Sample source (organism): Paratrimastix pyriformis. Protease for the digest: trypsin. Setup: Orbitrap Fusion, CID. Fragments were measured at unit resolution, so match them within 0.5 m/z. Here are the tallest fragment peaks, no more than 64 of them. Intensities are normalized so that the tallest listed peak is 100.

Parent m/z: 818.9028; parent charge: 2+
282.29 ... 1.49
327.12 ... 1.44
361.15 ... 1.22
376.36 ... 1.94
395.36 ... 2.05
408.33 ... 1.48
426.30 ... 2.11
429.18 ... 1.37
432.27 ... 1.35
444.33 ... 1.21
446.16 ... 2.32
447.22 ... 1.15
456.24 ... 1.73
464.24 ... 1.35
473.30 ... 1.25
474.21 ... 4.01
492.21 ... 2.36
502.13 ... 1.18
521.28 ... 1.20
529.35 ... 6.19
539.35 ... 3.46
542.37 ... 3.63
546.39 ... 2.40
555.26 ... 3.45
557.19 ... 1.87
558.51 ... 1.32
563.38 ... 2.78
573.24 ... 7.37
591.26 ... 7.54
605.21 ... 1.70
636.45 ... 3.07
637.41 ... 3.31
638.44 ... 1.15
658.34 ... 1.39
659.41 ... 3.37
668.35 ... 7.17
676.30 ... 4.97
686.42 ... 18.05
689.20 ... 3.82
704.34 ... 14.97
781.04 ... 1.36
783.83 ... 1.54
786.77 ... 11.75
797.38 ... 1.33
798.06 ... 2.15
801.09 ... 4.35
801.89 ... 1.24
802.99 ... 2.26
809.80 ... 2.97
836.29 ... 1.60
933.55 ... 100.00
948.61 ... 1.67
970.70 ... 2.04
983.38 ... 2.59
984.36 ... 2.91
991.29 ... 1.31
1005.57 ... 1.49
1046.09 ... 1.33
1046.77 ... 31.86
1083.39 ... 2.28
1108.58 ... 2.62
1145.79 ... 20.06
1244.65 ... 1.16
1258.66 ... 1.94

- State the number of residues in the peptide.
  Peptide length = 14 residues.

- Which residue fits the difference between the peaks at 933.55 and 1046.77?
  The residue matching the gap of 113.22 is leucine or isoleucine (L/I), residue mass 113.08.

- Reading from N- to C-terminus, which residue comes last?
  Residue: arginine (R).

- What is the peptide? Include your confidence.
  FSGSIVLPFC[+57.0215]PC[+57.0215]PR
Conf.: 99%

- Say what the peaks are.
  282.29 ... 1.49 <?>
327.12 ... 1.44 <?>
361.15 ... 1.22 <?>
376.36 ... 1.94 <?>
395.36 ... 2.05 <?>
408.33 ... 1.48 <?>
426.30 ... 2.11 <?>
429.18 ... 1.37 <?>
432.27 ... 1.35 <?>
444.33 ... 1.21 <?>
446.16 ... 2.32 <?>
447.22 ... 1.15 <?>
456.24 ... 1.73 <?>
464.24 ... 1.35 <?>
473.30 ... 1.25 <?>
474.21 ... 4.01 <b5-H2O>
492.21 ... 2.36 <b5>
502.13 ... 1.18 <?>
521.28 ... 1.20 <?>
529.35 ... 6.19 <y4>
539.35 ... 3.46 <?>
542.37 ... 3.63 <?>
546.39 ... 2.40 <?>
555.26 ... 3.45 <?>
557.19 ... 1.87 <?>
558.51 ... 1.32 <?>
563.38 ... 2.78 <a6>
573.24 ... 7.37 <?>
591.26 ... 7.54 <b6>
605.21 ... 1.70 <?>
636.45 ... 3.07 <?>
637.41 ... 3.31 <?>
638.44 ... 1.15 <?>
658.34 ... 1.39 <?>
659.41 ... 3.37 <?>
668.35 ... 7.17 <?>
676.30 ... 4.97 <?>
686.42 ... 18.05 <b7-H2O>
689.20 ... 3.82 <y5>
704.34 ... 14.97 <b7>
781.04 ... 1.36 <?>
783.83 ... 1.54 <?>
786.77 ... 11.75 <?>
797.38 ... 1.33 <?>
798.06 ... 2.15 <?>
801.09 ... 4.35 <?>
801.89 ... 1.24 <?>
802.99 ... 2.26 <?>
809.80 ... 2.97 <?>
836.29 ... 1.60 <?>
933.55 ... 100.00 <y7>
948.61 ... 1.67 <?>
970.70 ... 2.04 <?>
983.38 ... 2.59 <?>
984.36 ... 2.91 <?>
991.29 ... 1.31 <?>
1005.57 ... 1.49 <?>
1046.09 ... 1.33 <?>
1046.77 ... 31.86 <y8>
1083.39 ... 2.28 <?>
1108.58 ... 2.62 <b10>
1145.79 ... 20.06 <y9>
1244.65 ... 1.16 <?>
1258.66 ... 1.94 <?>

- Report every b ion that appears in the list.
  b5, b6, b7 and b10.